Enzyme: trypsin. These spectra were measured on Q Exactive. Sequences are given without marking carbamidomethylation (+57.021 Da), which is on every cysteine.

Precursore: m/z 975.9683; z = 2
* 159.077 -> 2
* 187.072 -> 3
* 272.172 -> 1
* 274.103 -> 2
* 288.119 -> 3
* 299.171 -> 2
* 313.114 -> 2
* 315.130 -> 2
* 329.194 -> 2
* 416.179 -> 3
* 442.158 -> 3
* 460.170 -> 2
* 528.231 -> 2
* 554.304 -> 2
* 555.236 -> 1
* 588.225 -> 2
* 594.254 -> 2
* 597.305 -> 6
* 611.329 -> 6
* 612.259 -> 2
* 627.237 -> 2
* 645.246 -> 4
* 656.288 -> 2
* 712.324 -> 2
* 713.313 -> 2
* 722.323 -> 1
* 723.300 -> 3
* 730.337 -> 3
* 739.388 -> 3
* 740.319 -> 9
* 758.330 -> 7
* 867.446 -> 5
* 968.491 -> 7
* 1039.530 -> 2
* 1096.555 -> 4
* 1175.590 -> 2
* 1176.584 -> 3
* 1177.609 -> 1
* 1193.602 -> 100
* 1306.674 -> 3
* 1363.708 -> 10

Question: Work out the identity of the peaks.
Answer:
| m/z | ion |
|---|---|
| 272.172 | y2 |
| 329.194 | y3 |
| 554.304 | y5 |
| 611.329 | y6 |
| 739.388 | y7 |
| 867.446 | y9 |
| 968.491 | y10 |
| 1039.530 | y11 |
| 1096.555 | y12 |
| 1193.602 | y13 |
| 597.305 | y13++ |
| 1306.674 | y14 |
| 1363.708 | y15 |
| 274.103 | b3 |
| 460.170 | b5 |
| 588.225 | b6 |
| 645.246 | b7 |
| 758.330 | b8 |
| 1175.590 | y13-H2O |
| 1176.584 | y13-NH3 |
| 313.114 | b4-H2O |
| 442.158 | b5-H2O |
| 627.237 | b7-H2O |
| 740.319 | b8-H2O |
| 730.337 | a8 |
| 159.077 | internal-TG |
| 187.072 | internal-GE |
| 288.119 | internal-TGE |
| 299.171 | internal-QGL |
| 315.130 | internal-GEQ |
| 416.179 | internal-TGEQ |

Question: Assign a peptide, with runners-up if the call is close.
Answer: GDTGEQGLPGATGAQGPQGPR (prob. 99%)

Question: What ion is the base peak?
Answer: The ion observed at m/z 1193.602 is y13. It represents the last 13 residues (PGATGAQGPQGPR), charge 1+.

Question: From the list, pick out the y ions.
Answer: y2, y3, y5, y6, y7, y9, y10, y11, y12, y13, y14 and y15.

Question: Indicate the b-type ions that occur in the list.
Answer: b3, b5, b6, b7 and b8.

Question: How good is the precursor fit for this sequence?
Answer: The mass error is +1.5 ppm, as the calculated m/z is 975.9668.